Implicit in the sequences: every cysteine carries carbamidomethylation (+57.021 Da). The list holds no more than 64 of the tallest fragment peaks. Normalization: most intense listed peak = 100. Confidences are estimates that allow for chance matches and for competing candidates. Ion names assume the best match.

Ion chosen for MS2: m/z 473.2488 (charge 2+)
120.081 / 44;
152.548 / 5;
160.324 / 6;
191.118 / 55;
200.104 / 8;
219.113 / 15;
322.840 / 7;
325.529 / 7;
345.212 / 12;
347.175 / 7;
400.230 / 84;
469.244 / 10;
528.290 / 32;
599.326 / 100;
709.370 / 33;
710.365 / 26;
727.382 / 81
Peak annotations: {"400.230": "y3 +PQR", "528.290": "y4 +Q", "599.326": "y5 +A", "727.382": "y6 +Q", "219.113": "b2 +AF", "347.175": "b3 +Q", "710.365": "y6-NH3", "191.118": "a2", "200.104": "int(QA)", "120.081": "imm F"}
Best candidate: AFQAQPQR
How sure: confident
PTMs: none
Molecular formula: C41H64N14O12
Calculated monoisotopic mass: 944.4828 Da
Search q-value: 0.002
Neutral mass: 944.483 Da
Order not fixed by the main ion series: A1-F2, P6-R8

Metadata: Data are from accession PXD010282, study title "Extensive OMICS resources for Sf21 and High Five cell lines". Organisms in this study: Spodoptera frugiperda and Trichoplusia ni. Sample details: strain: High Five; material: cells; extract: tryptic peptides, high pH reversed-phase prefractionated; method: MaxQuant Andromeda peak list, HCD FTMS. The peptides come from proteins digested with trypsin. These are deconvoluted peaks, so an ion of higher charge, the precursor included, can appear at its 1+ m/z.